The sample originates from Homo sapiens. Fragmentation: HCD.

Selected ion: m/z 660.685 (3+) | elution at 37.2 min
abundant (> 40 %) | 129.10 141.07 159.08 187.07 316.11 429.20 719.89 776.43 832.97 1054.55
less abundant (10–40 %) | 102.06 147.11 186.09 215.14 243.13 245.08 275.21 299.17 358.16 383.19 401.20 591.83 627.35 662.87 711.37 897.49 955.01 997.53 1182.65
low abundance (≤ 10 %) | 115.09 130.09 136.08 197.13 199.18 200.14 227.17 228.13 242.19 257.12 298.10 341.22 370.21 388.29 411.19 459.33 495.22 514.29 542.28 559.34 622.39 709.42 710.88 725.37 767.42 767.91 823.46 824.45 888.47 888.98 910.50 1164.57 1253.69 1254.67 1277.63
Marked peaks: 147.11 [y1]; 275.21 [y2]; 388.29 [y3]; 459.33 [y4]; 622.39 [y5]; 709.42 [y6]; 823.46 [y7]; 910.50 [y8]; 997.53 [y9]; 1054.55 [y10]; 1182.65 [y11]; 591.83 [y11++]; 1253.69 [y12]; 627.35 [y12++]; 662.87 [y13++]; 719.89 [y14++]; 776.43 [y15++]; 832.97 [y16++]; 897.49 [y17++]; 955.01 [y18++]; 187.07 [b2]; 316.11 [b3]; 429.20 [b4]; 542.28 [b5]; 129.10 [y1-H2O]; 130.09 [y1-NH3]; 710.88 [y14-H2O++]; 711.37 [y14-NH3++]; 767.42 [y15-H2O++]; 767.91 [y15-NH3++]; 824.45 [y16-NH3++]; 888.98 [y17-NH3++]; 298.10 [b3-H2O]; 411.19 [b4-H2O]; 159.08 [a2]; 401.20 [a4]; 514.29 [a5]; 186.09 [int NA]; 199.18 [int LI-CO]; 200.14 [int AK]; 215.14 [int EL-CO]; 227.17 [int LI]; 228.13 [int IN]; 242.19 [int IK]; 243.13 [int EL]; 245.08 [int DE]; 257.12 [int NAA]; 299.17 [int INA]; 341.22 [int LIN]; 358.16 [int DEL]; 370.21 [int INAA]; 102.06 [immonium E]; 136.08 [immonium Y]
Sequence: ADELINAAKGSSNSYAIKK
Conf.: 0.99
Also possible: none found
Molecular formula: C85H142N24O30
Monoisotopic mass: 1979.0324 Da
From protein: Small ribosomal subunit protein uS7 (RPS5, P46782)
Taxon: Homo sapiens
Order not fixed by the main ion series: none